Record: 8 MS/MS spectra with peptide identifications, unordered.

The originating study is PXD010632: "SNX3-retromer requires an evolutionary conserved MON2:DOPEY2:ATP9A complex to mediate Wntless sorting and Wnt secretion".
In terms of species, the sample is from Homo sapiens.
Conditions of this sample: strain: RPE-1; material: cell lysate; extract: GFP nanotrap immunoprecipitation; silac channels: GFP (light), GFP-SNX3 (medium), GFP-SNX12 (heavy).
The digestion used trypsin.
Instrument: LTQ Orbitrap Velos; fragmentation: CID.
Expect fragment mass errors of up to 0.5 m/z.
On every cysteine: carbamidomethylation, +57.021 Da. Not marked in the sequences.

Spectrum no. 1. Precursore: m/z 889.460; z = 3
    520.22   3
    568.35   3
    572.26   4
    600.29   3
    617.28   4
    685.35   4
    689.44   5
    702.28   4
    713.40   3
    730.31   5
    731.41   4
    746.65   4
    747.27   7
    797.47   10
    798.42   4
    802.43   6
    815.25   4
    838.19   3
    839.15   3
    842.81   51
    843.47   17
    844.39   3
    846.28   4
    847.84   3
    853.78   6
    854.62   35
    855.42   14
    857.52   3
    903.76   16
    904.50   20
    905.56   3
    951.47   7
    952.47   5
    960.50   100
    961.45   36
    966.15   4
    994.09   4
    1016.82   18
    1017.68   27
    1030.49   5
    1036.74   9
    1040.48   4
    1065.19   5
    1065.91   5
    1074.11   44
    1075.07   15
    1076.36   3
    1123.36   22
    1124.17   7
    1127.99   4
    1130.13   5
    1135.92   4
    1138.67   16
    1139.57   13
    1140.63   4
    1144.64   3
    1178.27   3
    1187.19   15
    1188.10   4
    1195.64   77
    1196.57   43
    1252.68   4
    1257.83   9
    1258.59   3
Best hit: YINENLIVNTDELGR[Label:13C(6)15N(4)]DCLINAAK[Label:13C(6)15N(2)], probability 99%
Backbone bonds with an ion: 8 of 22
Organism: Homo sapiens
Order taken from the database: Y1-I2, N9-D11, E12-K23
Peak identities:
    520.22   3 [b4]
    568.35   3 [unassigned]
    572.26   4 [unassigned]
    600.29   3 [unassigned]
    617.28   4 [b5-NH3]
    685.35   4 [unassigned]
    689.44   5 [y12++]
    702.28   4 [unassigned]
    713.40   3 [unassigned]
    730.31   5 [b6-NH3]
    731.41   4 [unassigned]
    746.65   4 [unassigned]
    747.27   7 [unassigned]
    797.47   10 [y7 or y14++]
    798.42   4 [unassigned]
    802.43   6 [unassigned]
    815.25   4 [unassigned]
    838.19   3 [unassigned]
    839.15   3 [unassigned]
    842.81   51 [unassigned]
    843.47   17 [b7-NH3]
    844.39   3 [b7-NH3 isotope]
    846.28   4 [unassigned]
    847.84   3 [unassigned]
    853.78   6 [unassigned]
    854.62   35 [y15++]
    855.42   14 [unassigned]
    857.52   3 [unassigned]
    903.76   16 [y16++]
    904.50   20 [unassigned]
    905.56   3 [unassigned]
    951.47   7 [unassigned]
    952.47   5 [unassigned]
    960.50   100 [y17++]
    961.45   36 [unassigned]
    966.15   4 [unassigned]
    994.09   4 [unassigned]
    1016.82   18 [y18++]
    1017.68   27 [unassigned]
    1030.49   5 [unassigned]
    1036.74   9 [unassigned]
    1040.48   4 [unassigned]
    1065.19   5 [unassigned]
    1065.91   5 [unassigned]
    1074.11   44 [y19++]
    1075.07   15 [unassigned]
    1076.36   3 [unassigned]
    1123.36   22 [unassigned]
    1124.17   7 [unassigned]
    1127.99   4 [unassigned]
    1130.13   5 [unassigned]
    1135.92   4 [unassigned]
    1138.67   16 [y20++]
    1139.57   13 [unassigned]
    1140.63   4 [unassigned]
    1144.64   3 [unassigned]
    1178.27   3 [unassigned]
    1187.19   15 [unassigned]
    1188.10   4 [unassigned]
    1195.64   77 [y21++]
    1196.57   43 [unassigned]
    1252.68   4 [unassigned]
    1257.83   9 [unassigned]
    1258.59   3 [unassigned]

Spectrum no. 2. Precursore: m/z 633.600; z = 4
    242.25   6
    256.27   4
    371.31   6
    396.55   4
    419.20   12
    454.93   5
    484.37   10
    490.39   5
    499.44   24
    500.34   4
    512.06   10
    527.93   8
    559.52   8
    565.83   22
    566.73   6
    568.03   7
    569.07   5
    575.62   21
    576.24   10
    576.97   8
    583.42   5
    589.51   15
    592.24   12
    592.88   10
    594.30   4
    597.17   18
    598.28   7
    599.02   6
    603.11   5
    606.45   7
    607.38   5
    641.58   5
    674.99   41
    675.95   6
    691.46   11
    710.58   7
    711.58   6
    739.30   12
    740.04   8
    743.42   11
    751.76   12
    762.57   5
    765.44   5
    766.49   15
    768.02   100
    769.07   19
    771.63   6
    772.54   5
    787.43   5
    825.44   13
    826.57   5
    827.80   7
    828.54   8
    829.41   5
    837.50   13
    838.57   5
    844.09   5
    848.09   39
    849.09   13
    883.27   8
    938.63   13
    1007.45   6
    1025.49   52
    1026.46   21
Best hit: LR[Label:13C(6)15N(4)]PLFEACGEVVQIR[Label:13C(6)15N(4)]PIFSNR[Label:13C(6)15N(4)], probability 99%
Backbone bonds with an ion: 10 of 20
Organism: Homo sapiens
Order taken from the database: L1-R2, P3-L4, F5-E6, I14-R15, P16-R21
Peak identities:
    242.25   6 [unassigned]
    256.27   4 [unassigned]
    371.31   6 [unassigned]
    396.55   4 [unassigned]
    419.20   12 [b7++]
    454.93   5 [unassigned]
    484.37   10 [unassigned]
    490.39   5 [b4]
    499.44   24 [b8++]
    500.34   4 [unassigned]
    512.06   10 [y8++]
    527.93   8 [b9++]
    559.52   8 [unassigned]
    565.83   22 [y14+++]
    566.73   6 [unassigned]
    568.03   7 [unassigned]
    569.07   5 [unassigned]
    575.62   21 [unassigned]
    576.24   10 [unassigned]
    576.97   8 [unassigned]
    583.42   5 [unassigned]
    589.51   15 [y15+++]
    592.24   12 [b10++]
    592.88   10 [unassigned]
    594.30   4 [unassigned]
    597.17   18 [b15+++]
    598.28   7 [unassigned]
    599.02   6 [unassigned]
    603.11   5 [unassigned]
    606.45   7 [unassigned]
    607.38   5 [unassigned]
    641.58   5 [unassigned]
    674.99   41 [y11++]
    675.95   6 [unassigned]
    691.46   11 [b12++]
    710.58   7 [unassigned]
    711.58   6 [unassigned]
    739.30   12 [y12++ or b19-H2O+++]
    740.04   8 [unassigned]
    743.42   11 [y6]
    751.76   12 [y19+++]
    762.57   5 [unassigned]
    765.44   5 [unassigned]
    766.49   15 [b6]
    768.02   100 [y13++]
    769.07   19 [unassigned]
    771.63   6 [unassigned]
    772.54   5 [unassigned]
    787.43   5 [unassigned]
    825.44   13 [unassigned]
    826.57   5 [unassigned]
    827.80   7 [unassigned]
    828.54   8 [unassigned]
    829.41   5 [unassigned]
    837.50   13 [b7]
    838.57   5 [b7 isotope]
    844.09   5 [unassigned]
    848.09   39 [y14++]
    849.09   13 [unassigned]
    883.27   8 [unassigned]
    938.63   13 [unassigned]
    1007.45   6 [unassigned]
    1025.49   52 [unassigned]
    1026.46   21 [unassigned]

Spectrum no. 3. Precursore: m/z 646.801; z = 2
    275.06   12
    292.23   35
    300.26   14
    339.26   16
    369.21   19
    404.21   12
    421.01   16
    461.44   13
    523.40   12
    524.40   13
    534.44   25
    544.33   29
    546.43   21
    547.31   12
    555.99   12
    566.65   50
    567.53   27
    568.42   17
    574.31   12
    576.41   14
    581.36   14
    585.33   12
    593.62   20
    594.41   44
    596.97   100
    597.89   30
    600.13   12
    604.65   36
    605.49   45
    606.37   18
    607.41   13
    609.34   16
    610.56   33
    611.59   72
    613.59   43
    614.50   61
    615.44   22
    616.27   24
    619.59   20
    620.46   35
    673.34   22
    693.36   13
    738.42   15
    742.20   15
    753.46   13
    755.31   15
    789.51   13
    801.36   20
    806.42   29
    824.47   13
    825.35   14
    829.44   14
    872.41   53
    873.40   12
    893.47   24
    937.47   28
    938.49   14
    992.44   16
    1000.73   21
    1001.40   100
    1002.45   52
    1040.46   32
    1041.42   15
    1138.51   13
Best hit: YQEAQEEIM[Oxidation]K[Label:13C(6)15N(2)], probability 99%
Backbone bonds with an ion: 6 of 9
Organism: Homo sapiens
Order taken from the database: Y1-Q2, E7-M9
Peak identities:
    275.06   12 [b2-NH3]
    292.23   35 [b2]
    300.26   14 [unassigned]
    339.26   16 [unassigned]
    369.21   19 [unassigned]
    404.21   12 [b3-NH3]
    421.01   16 [b3]
    461.44   13 [unassigned]
    523.40   12 [unassigned]
    524.40   13 [unassigned]
    534.44   25 [unassigned]
    544.33   29 [y4]
    546.43   21 [unassigned]
    547.31   12 [unassigned]
    555.99   12 [unassigned]
    566.65   50 [unassigned]
    567.53   27 [unassigned]
    568.42   17 [unassigned]
    574.31   12 [unassigned]
    576.41   14 [unassigned]
    581.36   14 [unassigned]
    585.33   12 [unassigned]
    593.62   20 [unassigned]
    594.41   44 [unassigned]
    596.97   100 [unassigned]
    597.89   30 [unassigned]
    600.13   12 [unassigned]
    604.65   36 [unassigned]
    605.49   45 [unassigned]
    606.37   18 [unassigned]
    607.41   13 [unassigned]
    609.34   16 [unassigned]
    610.56   33 [unassigned]
    611.59   72 [unassigned]
    613.59   43 [unassigned]
    614.50   61 [unassigned]
    615.44   22 [unassigned]
    616.27   24 [unassigned]
    619.59   20 [unassigned]
    620.46   35 [b5]
    673.34   22 [y5]
    693.36   13 [unassigned]
    738.42   15 [unassigned]
    742.20   15 [unassigned]
    753.46   13 [unassigned]
    755.31   15 [unassigned]
    789.51   13 [unassigned]
    801.36   20 [y6]
    806.42   29 [unassigned]
    824.47   13 [unassigned]
    825.35   14 [unassigned]
    829.44   14 [unassigned]
    872.41   53 [y7]
    873.40   12 [y7 isotope]
    893.47   24 [unassigned]
    937.47   28 [unassigned]
    938.49   14 [unassigned]
    992.44   16 [unassigned]
    1000.73   21 [unassigned]
    1001.40   100 [y8]
    1002.45   52 [y8 isotope]
    1040.46   32 [unassigned]
    1041.42   15 [unassigned]
    1138.51   13 [b9]

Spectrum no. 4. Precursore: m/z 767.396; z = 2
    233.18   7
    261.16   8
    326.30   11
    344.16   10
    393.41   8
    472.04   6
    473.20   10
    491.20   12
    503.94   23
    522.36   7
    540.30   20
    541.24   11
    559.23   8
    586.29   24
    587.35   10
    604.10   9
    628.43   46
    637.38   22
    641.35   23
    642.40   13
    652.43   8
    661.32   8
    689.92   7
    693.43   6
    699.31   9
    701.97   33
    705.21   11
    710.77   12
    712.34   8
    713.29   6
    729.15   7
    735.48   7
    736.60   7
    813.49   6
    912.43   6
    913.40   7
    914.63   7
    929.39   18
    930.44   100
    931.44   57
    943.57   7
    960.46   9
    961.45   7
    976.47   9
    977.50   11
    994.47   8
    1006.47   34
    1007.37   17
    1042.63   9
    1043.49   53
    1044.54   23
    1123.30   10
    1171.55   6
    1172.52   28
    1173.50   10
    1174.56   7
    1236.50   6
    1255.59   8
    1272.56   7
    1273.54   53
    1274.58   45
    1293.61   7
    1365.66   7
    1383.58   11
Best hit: IFTELCETFLEK[Label:2H(4)], probability 99%
Backbone bonds with an ion: 9 of 11
Organism: Homo sapiens
Order taken from the database: C6-E7, L10-E11
Peak identities:
    233.18   7 [a2]
    261.16   8 [b2]
    326.30   11 [unassigned]
    344.16   10 [b3-H2O]
    393.41   8 [y3]
    472.04   6 [unassigned]
    473.20   10 [b4-H2O]
    491.20   12 [b4]
    503.94   23 [unassigned]
    522.36   7 [unassigned]
    540.30   20 [y4]
    541.24   11 [unassigned]
    559.23   8 [unassigned]
    586.29   24 [b5-H2O]
    587.35   10 [b5-H2O isotope]
    604.10   9 [unassigned]
    628.43   46 [y10-H2O++]
    637.38   22 [y10++]
    641.35   23 [y5]
    642.40   13 [unassigned]
    652.43   8 [unassigned]
    661.32   8 [unassigned]
    689.92   7 [unassigned]
    693.43   6 [unassigned]
    699.31   9 [unassigned]
    701.97   33 [y11-H2O++]
    705.21   11 [unassigned]
    710.77   12 [y11++]
    712.34   8 [unassigned]
    713.29   6 [unassigned]
    729.15   7 [unassigned]
    735.48   7 [unassigned]
    736.60   7 [unassigned]
    813.49   6 [unassigned]
    912.43   6 [y7-H2O]
    913.40   7 [y7-NH3]
    914.63   7 [unassigned]
    929.39   18 [unassigned]
    930.44   100 [y7]
    931.44   57 [y7 isotope]
    943.57   7 [unassigned]
    960.46   9 [unassigned]
    961.45   7 [unassigned]
    976.47   9 [b8-H2O]
    977.50   11 [unassigned]
    994.47   8 [b8]
    1006.47   34 [unassigned]
    1007.37   17 [unassigned]
    1042.63   9 [unassigned]
    1043.49   53 [y8]
    1044.54   23 [y8 isotope]
    1123.30   10 [unassigned]
    1171.55   6 [unassigned]
    1172.52   28 [y9]
    1173.50   10 [y9 isotope]
    1174.56   7 [unassigned]
    1236.50   6 [b10-H2O]
    1255.59   8 [y10-H2O]
    1272.56   7 [unassigned]
    1273.54   53 [y10]
    1274.58   45 [y10 isotope]
    1293.61   7 [unassigned]
    1365.66   7 [b11-H2O]
    1383.58   11 [b11]

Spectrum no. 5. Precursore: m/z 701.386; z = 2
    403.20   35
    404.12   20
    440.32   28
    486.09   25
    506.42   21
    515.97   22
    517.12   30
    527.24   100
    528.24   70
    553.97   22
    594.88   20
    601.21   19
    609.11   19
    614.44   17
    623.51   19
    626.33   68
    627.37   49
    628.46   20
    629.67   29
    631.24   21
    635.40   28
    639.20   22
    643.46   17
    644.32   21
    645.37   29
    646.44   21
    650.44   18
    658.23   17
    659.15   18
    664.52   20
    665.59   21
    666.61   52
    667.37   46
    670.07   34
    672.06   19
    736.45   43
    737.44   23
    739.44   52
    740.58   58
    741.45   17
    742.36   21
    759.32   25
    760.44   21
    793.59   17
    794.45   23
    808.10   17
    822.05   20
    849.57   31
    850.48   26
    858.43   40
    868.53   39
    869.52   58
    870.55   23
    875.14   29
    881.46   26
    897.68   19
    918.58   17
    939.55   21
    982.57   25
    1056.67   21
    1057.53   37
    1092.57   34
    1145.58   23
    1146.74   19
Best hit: EQYLELVSAALR[Label:13C(6)15N(4)], probability 85%; else another sequence or form, probability 15%
Backbone bonds with an ion: 5 of 11
Organism: Homo sapiens
Order taken from the database: E1-L4, A9-R12
Peak identities:
    403.20   35 [b3-H2O]
    404.12   20 [unassigned]
    440.32   28 [y4]
    486.09   25 [unassigned]
    506.42   21 [unassigned]
    515.97   22 [unassigned]
    517.12   30 [b4-NH3]
    527.24   100 [y5]
    528.24   70 [unassigned]
    553.97   22 [unassigned]
    594.88   20 [unassigned]
    601.21   19 [unassigned]
    609.11   19 [unassigned]
    614.44   17 [unassigned]
    623.51   19 [unassigned]
    626.33   68 [y6]
    627.37   49 [unassigned]
    628.46   20 [unassigned]
    629.67   29 [unassigned]
    631.24   21 [unassigned]
    635.40   28 [unassigned]
    639.20   22 [unassigned]
    643.46   17 [unassigned]
    644.32   21 [unassigned]
    645.37   29 [unassigned]
    646.44   21 [unassigned]
    650.44   18 [unassigned]
    658.23   17 [unassigned]
    659.15   18 [unassigned]
    664.52   20 [unassigned]
    665.59   21 [unassigned]
    666.61   52 [unassigned]
    667.37   46 [unassigned]
    670.07   34 [unassigned]
    672.06   19 [unassigned]
    736.45   43 [unassigned]
    737.44   23 [unassigned]
    739.44   52 [y7]
    740.58   58 [unassigned]
    741.45   17 [unassigned]
    742.36   21 [unassigned]
    759.32   25 [b6-NH3]
    760.44   21 [unassigned]
    793.59   17 [unassigned]
    794.45   23 [unassigned]
    808.10   17 [unassigned]
    822.05   20 [unassigned]
    849.57   31 [unassigned]
    850.48   26 [unassigned]
    858.43   40 [b7-NH3]
    868.53   39 [y8]
    869.52   58 [unassigned]
    870.55   23 [unassigned]
    875.14   29 [unassigned]
    881.46   26 [unassigned]
    897.68   19 [unassigned]
    918.58   17 [unassigned]
    939.55   21 [unassigned]
    982.57   25 [unassigned]
    1056.67   21 [unassigned]
    1057.53   37 [unassigned]
    1092.57   34 [unassigned]
    1145.58   23 [unassigned]
    1146.74   19 [unassigned]

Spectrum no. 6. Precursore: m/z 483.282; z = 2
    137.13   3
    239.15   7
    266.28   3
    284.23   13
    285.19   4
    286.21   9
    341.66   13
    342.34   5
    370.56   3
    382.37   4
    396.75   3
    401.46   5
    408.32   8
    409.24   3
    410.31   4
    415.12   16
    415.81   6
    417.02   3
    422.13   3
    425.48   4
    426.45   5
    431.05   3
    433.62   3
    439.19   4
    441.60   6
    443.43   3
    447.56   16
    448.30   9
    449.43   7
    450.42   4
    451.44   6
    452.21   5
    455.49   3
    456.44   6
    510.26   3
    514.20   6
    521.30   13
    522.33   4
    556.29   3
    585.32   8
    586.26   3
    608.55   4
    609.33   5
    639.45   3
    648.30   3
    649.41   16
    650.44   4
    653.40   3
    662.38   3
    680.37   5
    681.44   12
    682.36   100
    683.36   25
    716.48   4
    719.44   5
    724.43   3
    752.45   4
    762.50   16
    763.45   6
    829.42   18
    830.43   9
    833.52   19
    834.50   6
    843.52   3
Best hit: K[Label:13C(6)15N(2)]FPAVETR[Label:13C(6)15N(4)], probability 99%
Backbone bonds with an ion: 6 of 7
Organism: Homo sapiens
Order taken from the database: T7-R8
Peak identities:
    137.13   3 [unassigned]
    239.15   7 [unassigned]
    266.28   3 [unassigned]
    284.23   13 [b2]
    285.19   4 [unassigned]
    286.21   9 [y2]
    341.66   13 [y6++]
    342.34   5 [unassigned]
    370.56   3 [unassigned]
    382.37   4 [unassigned]
    396.75   3 [unassigned]
    401.46   5 [unassigned]
    408.32   8 [unassigned]
    409.24   3 [unassigned]
    410.31   4 [unassigned]
    415.12   16 [y3]
    415.81   6 [unassigned]
    417.02   3 [unassigned]
    422.13   3 [unassigned]
    425.48   4 [unassigned]
    426.45   5 [unassigned]
    431.05   3 [unassigned]
    433.62   3 [unassigned]
    439.19   4 [unassigned]
    441.60   6 [unassigned]
    443.43   3 [unassigned]
    447.56   16 [unassigned]
    448.30   9 [unassigned]
    449.43   7 [unassigned]
    450.42   4 [unassigned]
    451.44   6 [unassigned]
    452.21   5 [unassigned]
    455.49   3 [unassigned]
    456.44   6 [unassigned]
    510.26   3 [unassigned]
    514.20   6 [y4]
    521.30   13 [unassigned]
    522.33   4 [unassigned]
    556.29   3 [unassigned]
    585.32   8 [y5]
    586.26   3 [y5 isotope]
    608.55   4 [unassigned]
    609.33   5 [unassigned]
    639.45   3 [unassigned]
    648.30   3 [unassigned]
    649.41   16 [unassigned]
    650.44   4 [unassigned]
    653.40   3 [unassigned]
    662.38   3 [b6-H2O]
    680.37   5 [b6]
    681.44   12 [unassigned]
    682.36   100 [y6]
    683.36   25 [y6 isotope]
    716.48   4 [unassigned]
    719.44   5 [unassigned]
    724.43   3 [unassigned]
    752.45   4 [unassigned]
    762.50   16 [unassigned]
    763.45   6 [unassigned]
    829.42   18 [y7]
    830.43   9 [y7 isotope]
    833.52   19 [unassigned]
    834.50   6 [unassigned]
    843.52   3 [unassigned]

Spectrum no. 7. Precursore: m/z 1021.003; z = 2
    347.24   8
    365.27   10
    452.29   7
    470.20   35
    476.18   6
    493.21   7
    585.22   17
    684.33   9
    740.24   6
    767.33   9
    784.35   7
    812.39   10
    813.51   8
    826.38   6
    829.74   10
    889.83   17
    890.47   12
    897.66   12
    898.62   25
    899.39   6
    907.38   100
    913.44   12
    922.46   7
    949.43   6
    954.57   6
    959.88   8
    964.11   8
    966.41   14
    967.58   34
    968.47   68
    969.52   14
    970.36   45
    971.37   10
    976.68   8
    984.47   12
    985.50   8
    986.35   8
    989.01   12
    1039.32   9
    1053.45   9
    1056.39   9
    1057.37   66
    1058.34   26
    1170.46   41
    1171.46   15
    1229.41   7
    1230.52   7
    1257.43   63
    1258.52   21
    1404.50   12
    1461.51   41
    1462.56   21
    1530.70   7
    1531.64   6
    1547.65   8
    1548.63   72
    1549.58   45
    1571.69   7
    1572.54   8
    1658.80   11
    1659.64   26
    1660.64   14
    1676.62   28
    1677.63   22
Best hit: NLHQSGFSLSGTQVDEGVR[Label:13C(6)15N(4)], probability 99%
Backbone bonds with an ion: 15 of 18
Organism: Homo sapiens
Order taken from the database: E16-R19
Peak identities:
    347.24   8 [b3-H2O]
    365.27   10 [b3]
    452.29   7 [y4-H2O]
    470.20   35 [y4]
    476.18   6 [b4-NH3]
    493.21   7 [b4]
    585.22   17 [y5]
    684.33   9 [y6]
    740.24   6 [unassigned]
    767.33   9 [b7-NH3]
    784.35   7 [b7]
    812.39   10 [y7]
    813.51   8 [unassigned]
    826.38   6 [unassigned]
    829.74   10 [unassigned]
    889.83   17 [unassigned]
    890.47   12 [unassigned]
    897.66   12 [unassigned]
    898.62   25 [unassigned]
    899.39   6 [unassigned]
    907.38   100 [y17++]
    913.44   12 [y8]
    922.46   7 [unassigned]
    949.43   6 [unassigned]
    954.57   6 [unassigned]
    959.88   8 [unassigned]
    964.11   8 [y18++]
    966.41   14 [b9-H2O]
    967.58   34 [unassigned]
    968.47   68 [unassigned]
    969.52   14 [unassigned]
    970.36   45 [y9]
    971.37   10 [y9 isotope]
    976.68   8 [unassigned]
    984.47   12 [b9]
    985.50   8 [b9 isotope]
    986.35   8 [unassigned]
    989.01   12 [unassigned]
    1039.32   9 [y10-H2O]
    1053.45   9 [b10-H2O]
    1056.39   9 [unassigned]
    1057.37   66 [y10]
    1058.34   26 [y10 isotope]
    1170.46   41 [y11]
    1171.46   15 [y11 isotope]
    1229.41   7 [b12]
    1230.52   7 [unassigned]
    1257.43   63 [y12]
    1258.52   21 [y12 isotope]
    1404.50   12 [y13]
    1461.51   41 [y14]
    1462.56   21 [y14 isotope]
    1530.70   7 [y15-H2O]
    1531.64   6 [unassigned]
    1547.65   8 [unassigned]
    1548.63   72 [y15]
    1549.58   45 [y15 isotope]
    1571.69   7 [b15]
    1572.54   8 [b15 isotope]
    1658.80   11 [unassigned]
    1659.64   26 [y16-NH3]
    1660.64   14 [y16-NH3 isotope]
    1676.62   28 [y16]
    1677.63   22 [y16 isotope]

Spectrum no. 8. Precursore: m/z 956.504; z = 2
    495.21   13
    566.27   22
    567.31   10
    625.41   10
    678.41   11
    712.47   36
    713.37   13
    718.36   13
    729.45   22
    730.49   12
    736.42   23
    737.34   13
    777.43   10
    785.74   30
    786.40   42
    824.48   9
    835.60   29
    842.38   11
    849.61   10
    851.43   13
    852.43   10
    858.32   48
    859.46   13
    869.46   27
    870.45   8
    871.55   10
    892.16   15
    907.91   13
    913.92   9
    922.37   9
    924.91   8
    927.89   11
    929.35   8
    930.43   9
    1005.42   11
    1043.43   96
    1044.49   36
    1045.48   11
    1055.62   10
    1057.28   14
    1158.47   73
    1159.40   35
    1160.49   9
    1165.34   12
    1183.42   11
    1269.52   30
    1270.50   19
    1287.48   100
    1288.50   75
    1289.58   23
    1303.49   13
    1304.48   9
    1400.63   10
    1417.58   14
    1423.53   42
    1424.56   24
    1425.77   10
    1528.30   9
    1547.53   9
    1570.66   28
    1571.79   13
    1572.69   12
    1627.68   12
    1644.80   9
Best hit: ELVFK[Label:13C(6)15N(2)]EDGQEYAQVIK[Label:13C(6)15N(2)], probability 99%
Backbone bonds with an ion: 12 of 15
Order taken from the database: G8-Q9, Q13-V14, I15-K16
Peak identities:
    495.21   13 [y4]
    566.27   22 [y5]
    567.31   10 [y5 isotope]
    625.41   10 [unassigned]
    678.41   11 [unassigned]
    712.47   36 [y12++]
    713.37   13 [unassigned]
    718.36   13 [unassigned]
    729.45   22 [y6]
    730.49   12 [y6 isotope]
    736.42   23 [unassigned]
    737.34   13 [unassigned]
    777.43   10 [unassigned]
    785.74   30 [unassigned]
    786.40   42 [y13++]
    824.48   9 [unassigned]
    835.60   29 [y14++]
    842.38   11 [unassigned]
    849.61   10 [unassigned]
    851.43   13 [unassigned]
    852.43   10 [unassigned]
    858.32   48 [y7]
    859.46   13 [y7 isotope]
    869.46   27 [b7]
    870.45   8 [b7 isotope]
    871.55   10 [unassigned]
    892.16   15 [y15++]
    907.91   13 [unassigned]
    913.92   9 [unassigned]
    922.37   9 [unassigned]
    924.91   8 [unassigned]
    927.89   11 [unassigned]
    929.35   8 [unassigned]
    930.43   9 [unassigned]
    1005.42   11 [unassigned]
    1043.43   96 [y9]
    1044.49   36 [y9 isotope]
    1045.48   11 [unassigned]
    1055.62   10 [unassigned]
    1057.28   14 [unassigned]
    1158.47   73 [y10]
    1159.40   35 [y10 isotope]
    1160.49   9 [unassigned]
    1165.34   12 [unassigned]
    1183.42   11 [b10]
    1269.52   30 [y11-H2O]
    1270.50   19 [unassigned]
    1287.48   100 [y11]
    1288.50   75 [y11 isotope]
    1289.58   23 [unassigned]
    1303.49   13 [unassigned]
    1304.48   9 [unassigned]
    1400.63   10 [b12-NH3]
    1417.58   14 [b12]
    1423.53   42 [y12]
    1424.56   24 [y12 isotope]
    1425.77   10 [unassigned]
    1528.30   9 [unassigned]
    1547.53   9 [unassigned]
    1570.66   28 [y13]
    1571.79   13 [y13 isotope]
    1572.69   12 [unassigned]
    1627.68   12 [b14-NH3]
    1644.80   9 [b14]